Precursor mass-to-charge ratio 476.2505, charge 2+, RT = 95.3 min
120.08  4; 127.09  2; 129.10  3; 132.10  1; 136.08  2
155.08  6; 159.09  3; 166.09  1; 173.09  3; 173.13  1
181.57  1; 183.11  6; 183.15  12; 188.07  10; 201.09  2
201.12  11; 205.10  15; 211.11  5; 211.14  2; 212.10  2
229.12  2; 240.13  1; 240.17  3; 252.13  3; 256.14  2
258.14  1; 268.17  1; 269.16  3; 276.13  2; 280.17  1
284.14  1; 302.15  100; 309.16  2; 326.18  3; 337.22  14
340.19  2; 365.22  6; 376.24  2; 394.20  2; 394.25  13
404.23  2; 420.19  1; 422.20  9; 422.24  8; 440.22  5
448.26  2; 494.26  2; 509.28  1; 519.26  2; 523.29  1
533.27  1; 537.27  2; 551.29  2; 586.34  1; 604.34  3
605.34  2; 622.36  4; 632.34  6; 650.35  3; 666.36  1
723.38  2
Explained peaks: 205.10 (y1 +W), 302.15 (y2 +P), 666.36 (y6), 723.38 (y7 +G), 229.12 (b2 +EV), 440.22 (b5 +GPG), 537.27 (b6 +P), 650.35 (b7 +I), 284.14 (y2-18), 211.11 (b2-18), 422.20 (b5-18), 519.26 (b6-18), 632.34 (b7-18), 201.12 (a2), 258.14 (a3), 509.28 (a6), 622.36 (a7), 127.09 (internal GP-28), 155.08 (internal GP), 183.15 (internal PI-28), 211.14 (internal PI), 212.10 (internal GPG), 252.13 (internal PGP), 268.17 (internal GPI), 309.16 (internal GPGP), 365.22 (internal PGPI), 159.09 (imm W)
Sequence: EVGPGPIPW (0.99)
PTMs: none
Elemental formula: C46H66N10O12
Error: +0.3 ppm
Share of listed intensity explained: 66%
Bond coverage: 6 of 8
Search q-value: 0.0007
Source protein: Solute carrier family 2, facilitated glucose transporter member 1 (SLC2A1, P11166)
Taxon: Homo sapiens
Order not fixed by the main ion series: E1-V2, P4-G5

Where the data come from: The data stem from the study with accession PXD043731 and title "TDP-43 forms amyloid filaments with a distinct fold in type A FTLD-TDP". The sample is from Homo sapiens. Sarkosyl-insoluble, pronase-treated TDP-43 filaments dissolved in HFIP, reduced, alkylated, chymotrypsin-digested, STAGE-tip fractionated; nanoLC C18 (HSS T3) on Orbitrap Eclipse, DDA HCD MS2. Protein cleavage by chymotrypsin. Precursors were fragmented using HCD; instrument: Orbitrap Eclipse.